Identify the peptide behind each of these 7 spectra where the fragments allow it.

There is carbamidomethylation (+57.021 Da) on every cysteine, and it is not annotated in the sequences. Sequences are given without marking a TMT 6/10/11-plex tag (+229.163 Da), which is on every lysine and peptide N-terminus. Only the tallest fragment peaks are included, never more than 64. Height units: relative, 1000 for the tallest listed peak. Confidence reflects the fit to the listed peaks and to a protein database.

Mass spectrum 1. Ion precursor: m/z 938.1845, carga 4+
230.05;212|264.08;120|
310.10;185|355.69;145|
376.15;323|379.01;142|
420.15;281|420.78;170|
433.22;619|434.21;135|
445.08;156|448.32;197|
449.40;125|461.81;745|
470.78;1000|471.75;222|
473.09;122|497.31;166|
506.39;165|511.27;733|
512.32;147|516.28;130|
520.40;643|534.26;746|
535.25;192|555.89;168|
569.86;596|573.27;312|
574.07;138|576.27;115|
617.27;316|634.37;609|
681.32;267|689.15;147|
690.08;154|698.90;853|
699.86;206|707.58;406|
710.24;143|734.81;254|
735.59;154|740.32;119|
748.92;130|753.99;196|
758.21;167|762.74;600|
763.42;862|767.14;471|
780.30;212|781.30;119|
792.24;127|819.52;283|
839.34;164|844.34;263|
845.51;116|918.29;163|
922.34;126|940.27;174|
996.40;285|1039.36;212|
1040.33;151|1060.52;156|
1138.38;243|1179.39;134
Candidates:
1. DIDHETVVEEQIIGENS(+79.97)PPDYSEYM(+15.99)TGK | 0.90
Identified fragments: 470.78: b6++, 698.90: b10++, 534.26: y3, 520.40: b7++, 433.22: y2, 634.37: b9++, 762.74: b11++, 569.86: b8++, 376.15: y1, 573.27: b3, 819.52: b12++, 420.15: b5++, 681.32: y4, 844.34: y5, 1138.38: b8, 1039.36: b7, 535.25: y3 isotope, 940.27: b6, 839.34: b5, 1060.52: y7 or b17-H3PO4++, 1040.33: b7 isotope, 355.69: b4++, 710.24: b4, 574.07: b3 isotope, 434.21: y2 isotope, 516.28: y3-H2O, 922.34: b6-H2O, 845.51: y5 isotope

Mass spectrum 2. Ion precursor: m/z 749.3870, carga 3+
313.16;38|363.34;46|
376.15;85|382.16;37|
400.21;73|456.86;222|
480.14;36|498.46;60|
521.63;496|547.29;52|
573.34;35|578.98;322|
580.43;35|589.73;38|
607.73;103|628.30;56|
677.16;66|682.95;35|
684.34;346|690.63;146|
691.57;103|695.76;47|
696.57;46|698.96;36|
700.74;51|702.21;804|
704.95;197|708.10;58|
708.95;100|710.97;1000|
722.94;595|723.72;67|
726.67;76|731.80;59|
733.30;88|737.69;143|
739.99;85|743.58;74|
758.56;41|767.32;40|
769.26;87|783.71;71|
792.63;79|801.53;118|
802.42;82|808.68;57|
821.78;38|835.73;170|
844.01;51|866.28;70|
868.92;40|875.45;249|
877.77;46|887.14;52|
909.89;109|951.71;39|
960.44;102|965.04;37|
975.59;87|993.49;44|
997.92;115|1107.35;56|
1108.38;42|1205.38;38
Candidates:
1. TS(+79.97)FSVGSDDELGPIRK | 0.45
2. T(+79.97)SFSVGSDDELGPIRK | 0.25
3. TSFSVGS(+79.97)DDELGPIRK | 0.10
4. TSFS(+79.97)VGSDDELGPIRK | 0.10
Same sequence; the site is what is uncertain.
Identified fragments (best match): 521.63: y7++, 578.98: y8++, 875.45: y14++, 456.86: y6++, 801.53: b13++ or y13++, 909.89: y15-H3PO4++, 733.30: b5-H3PO4, 975.59: b7, 376.15: y1, 547.29: b3-H3PO4, 887.14: b15-H3PO4++, 1205.38: b9, 480.14: b2-H2O

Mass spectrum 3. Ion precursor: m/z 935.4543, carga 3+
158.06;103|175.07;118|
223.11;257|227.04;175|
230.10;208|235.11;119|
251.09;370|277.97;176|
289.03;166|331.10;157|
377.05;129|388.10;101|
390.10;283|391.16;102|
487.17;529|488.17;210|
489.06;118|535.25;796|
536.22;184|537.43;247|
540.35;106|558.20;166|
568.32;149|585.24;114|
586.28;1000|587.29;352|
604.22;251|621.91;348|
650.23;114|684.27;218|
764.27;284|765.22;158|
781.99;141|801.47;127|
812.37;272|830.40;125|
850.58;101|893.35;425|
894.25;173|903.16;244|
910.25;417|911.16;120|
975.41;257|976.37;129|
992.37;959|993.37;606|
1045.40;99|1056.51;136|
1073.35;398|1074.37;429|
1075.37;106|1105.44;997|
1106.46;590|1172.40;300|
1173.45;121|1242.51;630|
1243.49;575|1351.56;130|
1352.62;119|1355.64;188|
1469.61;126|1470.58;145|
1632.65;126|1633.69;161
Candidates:
1. TSS(+79.97)VPEYVYNLHLVENDFVGGR | 0.55
2. TS(+79.97)SVPEYVYNLHLVENDFVGGR | 0.40
Same sequence; the site is what is uncertain.
Identified fragments (best match): 586.28: b4-H3PO4, 1105.44: y10, 992.37: y9, 535.25: y5, 1242.51: y11, 993.37: y9 isotope, 1106.46: y10 isotope, 1243.49: y11 isotope, 487.17: b3-H3PO4, 893.35: y8, 910.25: b6, 1073.35: b7, 587.29: b4-H3PO4 isotope, 621.91: y11++, 1172.40: b8, 764.27: y7, 390.10: a2, 812.37: b6-H3PO4, 975.41: b7-H3PO4, 684.27: b4, 488.17: b3-H3PO4 isotope, 1355.64: y12, 536.22: y5 isotope, 894.25: y8 isotope, 289.03: y3, 765.22: y7 isotope, 331.10: b1, 1470.58: y13 isotope, 781.99: b11++, 1351.56: b10-H3PO4, 976.37: b7-H3PO4 isotope, 801.47: b12-H3PO4++, 1469.61: y13, 1632.65: y14, 1173.45: b8 isotope, 911.16: b6 isotope, 1352.62: b10-H3PO4 isotope, 175.07: y1, 585.24: b3, 650.23: y6, 158.06: y1-NH3, 850.58: b12++, 388.10: y4, 1045.40: a7

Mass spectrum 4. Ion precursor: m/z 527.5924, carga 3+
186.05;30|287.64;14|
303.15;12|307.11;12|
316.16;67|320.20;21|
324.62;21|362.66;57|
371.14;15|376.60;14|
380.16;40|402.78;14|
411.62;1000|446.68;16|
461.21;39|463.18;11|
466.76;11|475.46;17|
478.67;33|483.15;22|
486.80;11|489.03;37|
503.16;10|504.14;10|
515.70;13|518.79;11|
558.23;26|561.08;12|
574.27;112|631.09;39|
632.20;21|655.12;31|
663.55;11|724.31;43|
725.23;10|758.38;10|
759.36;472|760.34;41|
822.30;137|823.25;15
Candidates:
1. SGSLGQPS(+79.97)PSAQR | 0.95
Identified fragments: 411.62: y7++, 759.36: b6, 822.30: y7, 574.27: b4, 316.16: b5++, 362.66: y7-H3PO4++, 724.31: y7-H3PO4, 760.34: b6 isotope, 380.16: b6++, 558.23: y5, 823.25: y7 isotope

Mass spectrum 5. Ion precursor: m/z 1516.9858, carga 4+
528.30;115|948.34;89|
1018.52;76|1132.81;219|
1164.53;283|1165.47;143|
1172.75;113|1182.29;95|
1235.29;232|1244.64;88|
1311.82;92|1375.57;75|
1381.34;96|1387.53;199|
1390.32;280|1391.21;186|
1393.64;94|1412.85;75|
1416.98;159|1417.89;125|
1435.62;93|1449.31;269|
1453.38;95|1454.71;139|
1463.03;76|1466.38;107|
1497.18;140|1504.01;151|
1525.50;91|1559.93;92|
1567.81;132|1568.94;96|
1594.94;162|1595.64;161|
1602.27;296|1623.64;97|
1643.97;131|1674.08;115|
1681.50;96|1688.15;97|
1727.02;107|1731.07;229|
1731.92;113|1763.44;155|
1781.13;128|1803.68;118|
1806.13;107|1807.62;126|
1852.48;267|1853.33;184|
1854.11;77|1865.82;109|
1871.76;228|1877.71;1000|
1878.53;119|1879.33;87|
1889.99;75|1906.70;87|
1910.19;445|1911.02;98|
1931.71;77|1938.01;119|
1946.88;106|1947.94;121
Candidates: none found

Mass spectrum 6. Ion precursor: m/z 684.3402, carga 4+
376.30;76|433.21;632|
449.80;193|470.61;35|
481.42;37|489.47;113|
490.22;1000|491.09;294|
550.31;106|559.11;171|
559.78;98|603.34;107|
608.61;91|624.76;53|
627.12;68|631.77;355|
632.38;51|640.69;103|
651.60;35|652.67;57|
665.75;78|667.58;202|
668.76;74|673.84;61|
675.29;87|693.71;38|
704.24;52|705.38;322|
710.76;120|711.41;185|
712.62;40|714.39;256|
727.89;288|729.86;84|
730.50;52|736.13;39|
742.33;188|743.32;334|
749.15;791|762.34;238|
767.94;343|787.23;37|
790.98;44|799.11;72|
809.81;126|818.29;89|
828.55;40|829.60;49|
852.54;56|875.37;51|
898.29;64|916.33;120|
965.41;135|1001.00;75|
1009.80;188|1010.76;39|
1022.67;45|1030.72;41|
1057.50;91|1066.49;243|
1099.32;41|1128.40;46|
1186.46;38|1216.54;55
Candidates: not identified

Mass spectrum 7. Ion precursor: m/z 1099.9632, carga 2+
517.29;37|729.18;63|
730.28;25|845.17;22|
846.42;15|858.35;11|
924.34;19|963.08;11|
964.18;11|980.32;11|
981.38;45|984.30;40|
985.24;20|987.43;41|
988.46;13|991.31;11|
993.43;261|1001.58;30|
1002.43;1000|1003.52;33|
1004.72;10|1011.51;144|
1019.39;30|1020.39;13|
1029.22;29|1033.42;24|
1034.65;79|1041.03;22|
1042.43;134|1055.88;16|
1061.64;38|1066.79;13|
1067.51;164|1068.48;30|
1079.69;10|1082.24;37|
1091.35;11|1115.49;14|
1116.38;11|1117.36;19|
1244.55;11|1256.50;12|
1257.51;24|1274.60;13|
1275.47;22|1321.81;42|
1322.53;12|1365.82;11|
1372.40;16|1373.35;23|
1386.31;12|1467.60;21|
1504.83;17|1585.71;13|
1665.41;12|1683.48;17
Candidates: unidentified

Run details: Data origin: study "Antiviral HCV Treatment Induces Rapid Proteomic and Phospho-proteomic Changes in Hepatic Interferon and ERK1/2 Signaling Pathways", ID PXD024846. Organism of origin: Homo sapiens. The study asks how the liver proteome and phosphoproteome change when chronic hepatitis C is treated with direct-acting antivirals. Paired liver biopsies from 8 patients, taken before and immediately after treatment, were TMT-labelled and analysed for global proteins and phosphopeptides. Lysates reduced, alkylated, methanol/chloroform precipitated, LysC/trypsin digested, TMT10plex labelled, pooled; Fe-NTA phosphopeptide enrichment; nanoLC C18 Orbitrap, SPS-MS3 (HCD) and a second HCD-MS2 ion-trap analysis. Spectrometer: Orbitrap Fusion. Expect fragment mass errors of up to 0.5 m/z.